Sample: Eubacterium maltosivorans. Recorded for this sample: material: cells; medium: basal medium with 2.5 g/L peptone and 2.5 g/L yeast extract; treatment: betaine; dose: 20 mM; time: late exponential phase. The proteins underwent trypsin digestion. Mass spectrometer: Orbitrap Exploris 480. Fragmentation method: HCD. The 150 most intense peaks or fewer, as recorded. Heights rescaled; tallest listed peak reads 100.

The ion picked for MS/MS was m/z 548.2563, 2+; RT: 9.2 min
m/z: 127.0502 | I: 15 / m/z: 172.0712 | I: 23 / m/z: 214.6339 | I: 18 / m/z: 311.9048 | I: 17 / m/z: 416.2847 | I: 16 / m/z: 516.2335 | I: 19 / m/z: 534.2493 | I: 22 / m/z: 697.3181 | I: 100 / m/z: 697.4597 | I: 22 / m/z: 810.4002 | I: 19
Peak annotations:
534.25 y4
697.32 y5 +Y
810.40 y6 +L
172.07 b2 +GN
516.23 y4-18
First choice: GNNLYETER
Probability: 0.99
Modified residues: none | Calculated monoisotopic mass: 1094.4993 Da | Precursor mass error: -1.1 ppm | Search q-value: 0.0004 | From protein: Fe-S-containing hydro-lyase (CPZ25_001695, A0A4P9C4B8) | Protein's organism: Eubacterium maltosivorans | Precursor neutral mass: 1094.498 Da | Order taken from the database: G1-N2, E6-R9